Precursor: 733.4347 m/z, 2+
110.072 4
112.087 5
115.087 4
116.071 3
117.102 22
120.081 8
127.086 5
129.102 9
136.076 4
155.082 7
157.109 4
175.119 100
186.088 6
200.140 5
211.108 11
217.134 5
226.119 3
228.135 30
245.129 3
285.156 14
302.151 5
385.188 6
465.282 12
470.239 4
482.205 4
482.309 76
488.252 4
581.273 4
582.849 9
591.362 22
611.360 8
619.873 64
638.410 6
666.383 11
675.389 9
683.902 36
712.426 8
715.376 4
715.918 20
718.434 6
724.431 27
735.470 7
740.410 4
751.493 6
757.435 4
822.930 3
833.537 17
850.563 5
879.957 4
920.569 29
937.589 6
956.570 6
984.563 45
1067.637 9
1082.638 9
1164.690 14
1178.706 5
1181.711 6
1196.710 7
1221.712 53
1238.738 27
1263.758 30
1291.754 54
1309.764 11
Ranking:
1. VQGPFSVIRPPLR 99%
Calculated monoisotopic mass: 1464.8565 Da
Mass error: -1.1 ppm
Intensity explained: 82%
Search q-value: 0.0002
Measured neutral mass: 1464.855 Da
Fragment matches:
112.09,R-NH3 immonium
120.08,F immonium
127.09,int(GP-CO)
155.08,int(GP)
157.11,y1-H2O
175.12,y1
186.09,int(QG)
200.14,a2
211.11,b2-NH3
217.13,int(PF-CO)
228.14,b2
245.13,int(PF)
285.16,b3
302.15,int(GPF)
465.28,y4-NH3
482.31,y4
582.85,y10-NH3²⁺
591.36,y10²⁺
611.36,y11-NH3²⁺
619.87,y11²⁺
638.41,y5
675.39,y12-NH3²⁺
683.90,y12²⁺
715.38,b7
724.43,precursor-H2O²⁺
751.49,y6
833.54,y7-NH3
850.56,y7
920.57,y8-NH3
937.59,y8
956.57,a9
984.56,b9
1067.64,y9-NH3
1164.69,y10-NH3
1181.71,y10
1221.71,y11-NH3
1238.74,y11
1263.76,a12
1291.75,b12

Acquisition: Sample conditions: organism: Brassica napus; material: rapeseed protein isolate; extract: alkaline extraction, acid precipitation, soluble at pH 7.2, ultrafiltration 3 kDa. The protein sample was treated with trypsin for digestion. Tandem mass spectra were obtained on Orbitrap Exploris 480 by means of HCD fragmentation.